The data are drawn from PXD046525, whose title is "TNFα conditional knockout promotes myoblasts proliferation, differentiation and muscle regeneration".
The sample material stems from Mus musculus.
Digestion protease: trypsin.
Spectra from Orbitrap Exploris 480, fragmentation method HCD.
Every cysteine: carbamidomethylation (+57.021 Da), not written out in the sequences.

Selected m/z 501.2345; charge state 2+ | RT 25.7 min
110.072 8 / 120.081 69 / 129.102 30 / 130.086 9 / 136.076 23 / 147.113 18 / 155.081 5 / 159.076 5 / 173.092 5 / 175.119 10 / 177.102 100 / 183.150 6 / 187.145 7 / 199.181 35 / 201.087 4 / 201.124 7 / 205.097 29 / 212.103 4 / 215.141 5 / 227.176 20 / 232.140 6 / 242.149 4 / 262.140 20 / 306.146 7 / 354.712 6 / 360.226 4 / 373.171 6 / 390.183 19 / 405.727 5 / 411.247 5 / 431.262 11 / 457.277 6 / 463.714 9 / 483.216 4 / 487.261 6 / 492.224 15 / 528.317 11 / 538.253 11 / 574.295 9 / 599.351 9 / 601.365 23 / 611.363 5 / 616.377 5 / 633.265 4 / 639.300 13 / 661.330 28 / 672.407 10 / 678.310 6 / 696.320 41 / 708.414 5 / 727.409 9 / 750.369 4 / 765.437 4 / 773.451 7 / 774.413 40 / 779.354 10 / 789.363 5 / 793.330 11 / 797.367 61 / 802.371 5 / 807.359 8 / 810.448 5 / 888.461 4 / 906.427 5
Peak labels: y1 +K = 147.113; y2 +D = 262.140; y4 +FE = 538.253; y5 +T = 639.300; y6 +G = 696.320; y7 +T = 797.367; b2 +GF = 205.097; b3 +T = 306.146; y1-H2O = 129.102; y1-NH3 = 130.086; y3-H2O = 373.171; y6-H2O = 678.310; y7-H2O = 779.354; y7-H2O^2 = 390.183; y8-H2O^2 = 463.714; a2 = 177.102; p-H2O^2 = 492.224; int. TG = 159.076; Imm-F = 120.081
Rank 1: GFTGTFEDK, probability 99%
Chemical formula: C45H64N10O16
Calculated monoisotopic mass: 1000.4502 Da
Protein's organism: Mus musculus
Observed mass: 1000.454 Da
Order not shown by the fragments: G1-F2, F6-E7